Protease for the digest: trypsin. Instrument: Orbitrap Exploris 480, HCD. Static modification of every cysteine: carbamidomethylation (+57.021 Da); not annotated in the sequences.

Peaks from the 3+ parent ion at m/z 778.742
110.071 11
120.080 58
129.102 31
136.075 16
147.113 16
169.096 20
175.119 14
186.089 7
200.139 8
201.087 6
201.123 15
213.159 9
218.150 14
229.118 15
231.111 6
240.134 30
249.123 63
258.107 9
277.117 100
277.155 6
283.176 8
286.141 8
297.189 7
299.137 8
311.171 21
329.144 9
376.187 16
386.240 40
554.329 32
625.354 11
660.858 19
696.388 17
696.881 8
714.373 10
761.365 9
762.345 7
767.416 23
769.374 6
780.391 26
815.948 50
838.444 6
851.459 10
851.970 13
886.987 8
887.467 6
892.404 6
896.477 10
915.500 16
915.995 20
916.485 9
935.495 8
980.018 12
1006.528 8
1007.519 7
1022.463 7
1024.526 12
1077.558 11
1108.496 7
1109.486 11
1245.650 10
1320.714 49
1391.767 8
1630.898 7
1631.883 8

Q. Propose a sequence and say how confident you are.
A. FEVEGAAPAAAPAKQEAAAPAPAAK
Conf.: very high, 99%

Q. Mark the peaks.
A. 120.080 = immonium F; 129.102 = y1-H2O; 147.113 = y1; 169.096 = int(AP); 200.139 = y2-H2O; 201.087 = int(EA); 201.123 = y2-NH3; 218.150 = y2; 229.118 = int(EV); 240.134 = int(AAP); 249.123 = a2; 258.107 = int(QE); 277.117 = b2; 286.141 = int(VEG); 311.171 = int(AAPA); 329.144 = int(QEA); 376.187 = b3; 386.240 = y4; 554.329 = y6; 660.858 = y14 2+; 696.388 = y15 2+; 767.416 = y17 2+; 815.948 = y18 2+; 851.459 = y19 2+; 886.987 = y20 2+; 896.477 = y10; 915.500 = y21 2+; 915.995 = y21 2+ isotope; 980.018 = y22 2+; 1006.528 = y11-H2O; 1007.519 = y11-NH3; 1024.526 = y11; 1320.714 = y14; 1391.767 = y15; 1630.898 = y18

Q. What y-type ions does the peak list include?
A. y1, y2, y4, y6, y10, y11, y14, y15, y17, y18, y19, y20, y21 and y22.

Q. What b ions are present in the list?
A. b2 and b3.

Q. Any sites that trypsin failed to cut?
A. Cleavage did not occur after K14; the total is 1.